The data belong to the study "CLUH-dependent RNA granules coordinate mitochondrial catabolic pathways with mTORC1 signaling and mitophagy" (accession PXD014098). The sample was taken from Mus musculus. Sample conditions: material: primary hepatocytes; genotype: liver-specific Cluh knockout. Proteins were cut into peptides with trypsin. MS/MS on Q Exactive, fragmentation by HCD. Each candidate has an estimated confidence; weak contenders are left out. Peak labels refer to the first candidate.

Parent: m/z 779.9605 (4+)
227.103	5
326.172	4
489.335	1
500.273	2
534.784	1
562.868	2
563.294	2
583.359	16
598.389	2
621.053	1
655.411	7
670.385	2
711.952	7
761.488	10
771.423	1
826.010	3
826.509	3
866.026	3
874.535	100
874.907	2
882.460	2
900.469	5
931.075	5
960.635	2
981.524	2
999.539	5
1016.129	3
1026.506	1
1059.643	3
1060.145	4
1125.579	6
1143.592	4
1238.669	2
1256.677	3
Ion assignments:
489.335  y8 2+
562.868  y9 2+
598.389  y10 2+
655.411  y11 2+
711.952  y12 2+
761.488  y13 2+
826.010  y14 2+
874.535  y15 2+
583.359  y15 3+
931.075  y16 2+
621.053  y16 3+
1016.129  y18 2+
1059.643  y19 2+
670.385  b6
771.423  b7
900.469  b8
999.539  b9
1143.592  b11
1256.677  b12
960.635  y8-NH3
866.026  y15-NH3 2+
882.460  b8-H2O
981.524  b9-H2O
1125.579  b11-H2O
1238.669  b12-H2O
227.103  internal-PE
326.172  internal-PEV
826.509  y14 2+ isotope
1060.145  y19 2+ isotope
Top hit: VLEQSLTEVSGLIPEVLNAFPILLRIPR, 0.99
Modifications: none
Calculated mass: 3115.8009 Da
Error: +3.8 ppm
Explained intensity: 96%
Backbone bonds with an ion: 15 of 27
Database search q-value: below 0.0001
Species: Mus musculus
Measured neutral mass: 3115.813 Da
Order taken from the database: V1-L6, P21-R28